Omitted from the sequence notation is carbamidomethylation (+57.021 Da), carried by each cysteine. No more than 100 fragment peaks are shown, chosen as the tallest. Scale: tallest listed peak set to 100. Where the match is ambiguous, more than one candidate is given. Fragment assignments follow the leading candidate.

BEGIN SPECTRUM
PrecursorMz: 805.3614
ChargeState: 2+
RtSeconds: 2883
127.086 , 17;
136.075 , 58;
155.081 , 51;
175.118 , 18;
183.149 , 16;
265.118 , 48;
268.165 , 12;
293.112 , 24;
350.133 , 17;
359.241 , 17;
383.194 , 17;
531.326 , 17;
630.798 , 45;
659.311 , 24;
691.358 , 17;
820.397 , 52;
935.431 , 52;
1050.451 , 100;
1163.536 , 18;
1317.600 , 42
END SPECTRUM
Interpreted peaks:
1050.451 y9
136.075 Y immonium
820.397 y7
935.431 y8
155.081 int. GP
265.118 a2
630.798 y11++
1317.600 y12
659.311 y12++
293.112 b2
1163.536 y10
175.118 y1
531.326 y5
359.241 y3
383.194 int. GPLD
691.358 y6
350.133 b3
127.086 int. GP-CO
268.165 int. GPL
Top candidate: YEGPLDDECATAIR [0.99]
Mods: only the fixed ones
Molecular formula: C67H104N18O26S
Calculated monoisotopic mass: 1608.7090 Da
Error: -0.5 ppm
Explained intensity: 98%
Bond coverage: 10 of 13

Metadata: Virions purified by sucrose gradient, lysed in 0.5% SDS at 65°C, TCA precipitated, reduced with DTT, alkylated with iodoacetamide, trypsin digested; nanoLC-MS/MS on EASY-nLC 1200 with Q Exactive Plus, Mascot search. Sample conditions: organism: Medusavirus; material: purified virus particles; extract: whole virion proteins, tryptic digest; genome: AP018495. The protease used was trypsin. The measurements were made on Q Exactive Plus.